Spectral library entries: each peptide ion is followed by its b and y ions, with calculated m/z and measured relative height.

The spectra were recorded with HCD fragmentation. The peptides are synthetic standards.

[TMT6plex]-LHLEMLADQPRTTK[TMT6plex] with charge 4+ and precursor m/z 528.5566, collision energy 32
moz=240.660 abundance=210 label=b2(2+)
moz=297.202 abundance=180 label=b3(2+)
moz=343.254 abundance=110 label=b1
moz=361.724 abundance=830 label=b4(2+)
moz=376.276 abundance=340 label=y1
moz=416.266 abundance=80 label=y5(2+)
moz=427.244 abundance=310 label=b5(2+)
moz=477.323 abundance=20 label=y2
moz=480.313 abundance=1000 label=b2
moz=483.786 abundance=60 label=b6(2+)
moz=519.304 abundance=20 label=b7(2+)
moz=537.809 abundance=220 label=y7(2+)
moz=573.327 abundance=770 label=y8(2+)
moz=576.818 abundance=40 label=b8(2+)
moz=578.371 abundance=20 label=y3
moz=590.324 abundance=10 label=y13(3+)
moz=629.869 abundance=620 label=y9(2+)
moz=695.390 abundance=750 label=y10(2+)
moz=722.440 abundance=130 label=b4
moz=759.911 abundance=440 label=y11(2+)
moz=816.453 abundance=40 label=y12(2+)
moz=853.480 abundance=50 label=b5

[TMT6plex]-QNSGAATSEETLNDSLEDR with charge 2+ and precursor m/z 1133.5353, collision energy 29
moz=175.119 abundance=690 label=y1
moz=290.146 abundance=250 label=y2
moz=358.229 abundance=360 label=b1
moz=472.272 abundance=220 label=b2
moz=559.304 abundance=170 label=b3
moz=616.325 abundance=140 label=b4
moz=619.305 abundance=1000 label=y5
moz=687.362 abundance=230 label=b5
moz=758.399 abundance=250 label=b6
moz=848.374 abundance=210 label=y7
moz=859.447 abundance=150 label=b7
moz=946.479 abundance=110 label=b8
moz=961.458 abundance=100 label=y8
moz=1062.506 abundance=200 label=y9
moz=1075.522 abundance=110 label=b9
moz=1191.549 abundance=150 label=y10
moz=1204.564 abundance=290 label=b10
moz=1305.612 abundance=190 label=b11
moz=1407.623 abundance=150 label=y12
moz=1418.696 abundance=80 label=b12
moz=1508.671 abundance=140 label=y13
moz=1579.708 abundance=150 label=y14
moz=1647.766 abundance=360 label=b14
moz=1707.767 abundance=110 label=y16
moz=1794.799 abundance=130 label=y17
moz=1908.842 abundance=180 label=y18

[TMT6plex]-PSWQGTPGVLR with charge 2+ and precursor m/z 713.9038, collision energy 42
moz=175.119 abundance=1000 label=y1
moz=271.176 abundance=220 label=y5(2+)
moz=288.203 abundance=150 label=y2
moz=387.271 abundance=70 label=y3
moz=414.255 abundance=340 label=b2
moz=444.293 abundance=70 label=y4
moz=541.346 abundance=370 label=y5
moz=600.334 abundance=230 label=b3
moz=699.415 abundance=230 label=y7
moz=728.393 abundance=200 label=b4
moz=785.414 abundance=280 label=b5
moz=827.473 abundance=130 label=y8
moz=886.462 abundance=240 label=b6
moz=1013.553 abundance=80 label=y9
moz=1040.536 abundance=160 label=b8
moz=1100.585 abundance=140 label=y10

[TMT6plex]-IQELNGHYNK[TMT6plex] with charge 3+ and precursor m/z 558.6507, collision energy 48
moz=343.254 abundance=810 label=b1
moz=376.276 abundance=520 label=y1
moz=395.724 abundance=30 label=y4(2+)
moz=471.313 abundance=830 label=b2
moz=481.256 abundance=10 label=y6(2+)
moz=490.319 abundance=650 label=y2
moz=600.355 abundance=1000 label=b3
moz=653.382 abundance=460 label=y3
moz=713.440 abundance=260 label=b4
moz=790.441 abundance=20 label=y4
moz=827.482 abundance=230 label=b5
moz=847.462 abundance=10 label=y5
moz=884.504 abundance=160 label=b6
moz=961.505 abundance=10 label=y6

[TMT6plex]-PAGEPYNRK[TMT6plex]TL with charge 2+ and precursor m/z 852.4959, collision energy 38
moz=398.260 abundance=410 label=b2
moz=455.282 abundance=280 label=b3
moz=557.796 abundance=150 label=b8(2+)
moz=560.837 abundance=570 label=y7(2+)
moz=584.324 abundance=1000 label=b4
moz=590.407 abundance=190 label=y3
moz=736.425 abundance=170 label=b9(2+)
moz=746.509 abundance=140 label=y4
moz=860.552 abundance=110 label=y5
moz=958.483 abundance=110 label=b7
moz=1120.668 abundance=950 label=y7
moz=1306.732 abundance=260 label=y9
moz=1377.769 abundance=150 label=y10

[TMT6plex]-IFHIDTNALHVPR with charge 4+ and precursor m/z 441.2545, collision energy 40
moz=175.119 abundance=570 label=y1
moz=254.653 abundance=210 label=y4(2+)
moz=272.172 abundance=840 label=y2
moz=311.195 abundance=20 label=y5(2+)
moz=314.194 abundance=390 label=b3(2+)
moz=343.254 abundance=720 label=b1
moz=370.736 abundance=60 label=b4(2+)
moz=371.240 abundance=470 label=y3
moz=428.250 abundance=540 label=b5(2+)
moz=478.774 abundance=90 label=b6(2+)
moz=490.323 abundance=1000 label=b2
moz=508.299 abundance=520 label=y4
moz=535.795 abundance=110 label=b7(2+)
moz=571.314 abundance=60 label=b8(2+)
moz=621.383 abundance=120 label=y5
moz=627.382 abundance=630 label=b3
moz=692.420 abundance=70 label=y6
moz=740.466 abundance=50 label=b4
moz=806.463 abundance=50 label=y7
moz=855.493 abundance=50 label=b5
moz=907.511 abundance=20 label=y8
moz=1022.538 abundance=30 label=y9
moz=1070.583 abundance=10 label=b7

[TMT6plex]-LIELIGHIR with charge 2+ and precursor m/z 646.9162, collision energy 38
moz=175.119 abundance=1000 label=y1
moz=288.203 abundance=150 label=y2
moz=343.254 abundance=840 label=b1
moz=425.262 abundance=60 label=y3
moz=456.338 abundance=310 label=b2
moz=482.283 abundance=250 label=y4
moz=503.318 abundance=390 label=b7(2+)
moz=559.860 abundance=70 label=b8(2+)
moz=585.381 abundance=660 label=b3
moz=595.367 abundance=140 label=y5
moz=698.465 abundance=570 label=b4
moz=708.452 abundance=340 label=y6
moz=811.549 abundance=380 label=b5
moz=837.494 abundance=430 label=y7
moz=868.570 abundance=900 label=b6
moz=950.578 abundance=800 label=y8
moz=1005.629 abundance=250 label=b7
moz=1118.714 abundance=150 label=b8

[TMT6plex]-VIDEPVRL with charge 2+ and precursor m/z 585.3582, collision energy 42
moz=132.102 abundance=20 label=y1
moz=288.203 abundance=80 label=y2
moz=329.239 abundance=420 label=b1
moz=387.271 abundance=10 label=y3
moz=442.323 abundance=180 label=b2
moz=484.324 abundance=510 label=y4
moz=519.811 abundance=50 label=b7(2+)
moz=557.350 abundance=1000 label=b3
moz=613.367 abundance=530 label=y5
moz=686.392 abundance=770 label=b4
moz=728.394 abundance=140 label=y6
moz=783.445 abundance=70 label=b5
moz=841.478 abundance=90 label=y7
moz=882.513 abundance=90 label=b6

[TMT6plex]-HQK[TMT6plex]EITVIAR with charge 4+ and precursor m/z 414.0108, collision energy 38
moz=175.119 abundance=820 label=y1
moz=184.118 abundance=170 label=b1(2+)
moz=246.156 abundance=340 label=y2
moz=248.147 abundance=520 label=b2(2+)
moz=284.853 abundance=630 label=b3(3+)
moz=327.868 abundance=670 label=b4(3+)
moz=359.240 abundance=760 label=y3
moz=367.229 abundance=860 label=b1
moz=426.776 abundance=670 label=b3(2+)
moz=458.309 abundance=540 label=y4
moz=491.298 abundance=1000 label=b4(2+)
moz=495.288 abundance=70 label=b2
moz=547.840 abundance=160 label=b5(2+)
moz=559.356 abundance=650 label=y5
moz=579.874 abundance=90 label=y8(2+)
moz=598.364 abundance=110 label=b6(2+)
moz=672.440 abundance=150 label=y6

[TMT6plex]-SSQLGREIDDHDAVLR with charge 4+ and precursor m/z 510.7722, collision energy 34
moz=175.119 abundance=110 label=y1
moz=288.203 abundance=50 label=y2
moz=355.701 abundance=170 label=y6(2+)
moz=387.271 abundance=120 label=y3
moz=413.214 abundance=300 label=y7(2+)
moz=429.753 abundance=40 label=b6(2+)
moz=458.309 abundance=380 label=y4
moz=489.918 abundance=140 label=b11(3+)
moz=494.275 abundance=40 label=b7(2+)
moz=528.260 abundance=500 label=b12(3+)
moz=532.293 abundance=70 label=b3
moz=550.817 abundance=30 label=b8(2+)
moz=551.939 abundance=110 label=b13(3+)
moz=573.336 abundance=510 label=y5
moz=584.962 abundance=20 label=b14(3+)
moz=591.791 abundance=10 label=y10(2+)
moz=608.330 abundance=630 label=b9(2+)
moz=645.377 abundance=20 label=b4
moz=665.844 abundance=1000 label=b10(2+)
moz=698.352 abundance=20 label=y12(2+)
moz=710.394 abundance=10 label=y6

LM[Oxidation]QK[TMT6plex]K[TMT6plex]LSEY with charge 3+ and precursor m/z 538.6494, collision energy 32
moz=182.081 abundance=190 label=y1
moz=261.127 abundance=130 label=b2
moz=373.725 abundance=90 label=b4(2+)
moz=552.354 abundance=340 label=b5(2+)
moz=608.896 abundance=200 label=b6(2+)
moz=613.381 abundance=230 label=y6(2+)
moz=652.412 abundance=130 label=b7(2+)
moz=677.411 abundance=1000 label=y7(2+)
moz=716.934 abundance=80 label=b8(2+)
moz=750.928 abundance=280 label=y8(2+)
moz=868.498 abundance=250 label=y5

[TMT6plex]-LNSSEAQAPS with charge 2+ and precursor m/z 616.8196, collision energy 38
moz=203.103 abundance=1000 label=y2
moz=274.140 abundance=70 label=y3
moz=343.254 abundance=60 label=b1
moz=457.297 abundance=80 label=b2
moz=544.329 abundance=90 label=b3
moz=631.361 abundance=120 label=b4
moz=760.404 abundance=510 label=b5
moz=831.441 abundance=310 label=b6
moz=959.500 abundance=380 label=b7
moz=1030.537 abundance=130 label=b8

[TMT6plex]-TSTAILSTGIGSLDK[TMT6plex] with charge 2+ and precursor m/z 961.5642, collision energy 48
moz=331.218 abundance=390 label=b1
moz=376.276 abundance=690 label=y1
moz=418.250 abundance=410 label=b2
moz=491.303 abundance=500 label=y2
moz=519.298 abundance=830 label=b3
moz=590.335 abundance=1000 label=b4
moz=604.387 abundance=40 label=y3
moz=691.419 abundance=40 label=y4
moz=702.419 abundance=40 label=y12(2+)
moz=703.419 abundance=350 label=b5
moz=748.440 abundance=70 label=y5
moz=816.503 abundance=100 label=b6
moz=903.535 abundance=30 label=b7
moz=918.546 abundance=20 label=y7
moz=1019.593 abundance=10 label=y8
moz=1061.604 abundance=20 label=b9
moz=1106.625 abundance=20 label=y9

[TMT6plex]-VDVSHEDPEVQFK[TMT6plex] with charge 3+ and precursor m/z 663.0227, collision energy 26
moz=376.276 abundance=160 label=y1
moz=384.216 abundance=100 label=b5(2+)
moz=444.266 abundance=40 label=b2
moz=448.737 abundance=180 label=b6(2+)
moz=488.787 abundance=400 label=y6(2+)
moz=506.251 abundance=1000 label=b7(2+)
moz=523.344 abundance=280 label=y2
moz=543.334 abundance=20 label=b3
moz=546.300 abundance=40 label=y7(2+)
moz=554.777 abundance=70 label=b8(2+)
moz=619.299 abundance=430 label=b9(2+)
moz=630.366 abundance=80 label=b4
moz=651.403 abundance=410 label=y3
moz=668.833 abundance=370 label=b10(2+)
moz=679.351 abundance=20 label=y9(2+)
moz=732.862 abundance=190 label=b11(2+)
moz=750.471 abundance=150 label=y4
moz=767.425 abundance=50 label=b5
moz=772.401 abundance=20 label=y11(2+)
moz=806.396 abundance=40 label=b12(2+)
moz=879.514 abundance=30 label=y5
moz=896.468 abundance=40 label=b6
moz=976.567 abundance=230 label=y6
moz=1011.494 abundance=170 label=b7
moz=1091.593 abundance=50 label=y7
moz=1220.636 abundance=10 label=y8